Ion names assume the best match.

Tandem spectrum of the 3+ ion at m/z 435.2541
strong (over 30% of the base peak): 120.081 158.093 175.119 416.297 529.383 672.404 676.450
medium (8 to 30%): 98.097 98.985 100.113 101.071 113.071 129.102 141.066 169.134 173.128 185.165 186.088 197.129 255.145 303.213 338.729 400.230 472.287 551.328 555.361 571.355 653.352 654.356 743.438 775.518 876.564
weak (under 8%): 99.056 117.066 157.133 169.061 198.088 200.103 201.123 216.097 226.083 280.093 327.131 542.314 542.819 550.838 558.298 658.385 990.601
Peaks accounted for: Q immonium = 101.07, F immonium = 120.08, a2 = 158.09, b2-NH3 = 169.06, int TV-CO = 173.13, y1 = 175.12, b2 = 186.09, int NT-H2O = 198.09, int AQ = 200.10, int TV = 201.12, int NT = 216.10, y2 = 303.21, y5++ = 338.73, y3 = 416.30, y4 = 529.38, y9-H2O++ = 550.84, y9-NH3++ = 551.33, y5 = 676.45, y6 = 775.52, y7 = 876.56, y8 = 990.60
Sequences that fit: {"NAQNTVFLLKR": 0.99}
PTMs: none; Calculated monoisotopic mass: 1302.7408 Da; Cleavages seen: 9 of 10; Protein: Heat shock protein (LMXM_18_1370, E9ARS1); Residues: 59-69; Taxon: Leishmania mexicana; Observed mass: 1302.740 Da; Residues whose order the peaks leave open: N1-A2

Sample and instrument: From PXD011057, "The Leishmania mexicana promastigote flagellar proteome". In terms of species, the sample is from Leishmania mexicana MHOM/GT/2001/U1103. Calcium shock and shearing, sucrose gradient centrifugation, 1% octylglucoside soluble/insoluble split; SDS-PAGE lanes cut into eight gel slices, TCEP/iodoacetamide, PNGase F deglycosylation, trypsin digestion, C18 desalting; Ultimate 3000 RSLCnano coupled to Q Exactive Orbitrap. Sample details: run type: fraction series; time: promastigote stage; material: deflagellated cell bodies; extract: detergent-soluble (1% octylglucoside supernatant); fraction: gel slice 3. Protein digestion was performed with trypsin. MS instrument: Q Exactive.